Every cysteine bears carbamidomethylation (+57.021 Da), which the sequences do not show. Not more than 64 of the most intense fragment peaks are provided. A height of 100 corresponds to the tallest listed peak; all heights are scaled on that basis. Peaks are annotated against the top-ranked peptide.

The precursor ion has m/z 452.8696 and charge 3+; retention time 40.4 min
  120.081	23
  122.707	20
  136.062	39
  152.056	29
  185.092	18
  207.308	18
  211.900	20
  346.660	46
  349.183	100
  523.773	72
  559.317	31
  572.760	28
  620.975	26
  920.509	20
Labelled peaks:
349.183 y3 +SSR
559.317 y5 +PL
572.760 y9²⁺
523.773 y9-H3PO4²⁺
185.092 a2
120.081 imm F
First choice: DPFRDS(ph)PLSSR [0.90]
Mods: phosphorylation on S6
Molecular formula: C54H86N17O22P
Calculated mass: 1355.5871 Da
Residues the ladder does not order: D1-P2, F3-S6, P7-L8, S9-R11

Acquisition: The sample was prepared from Homo sapiens. Recorded for this sample: material: cancer cell line. Digestion of the proteins employed trypsin. Measurements were performed with Q Exactive Plus as the instrument.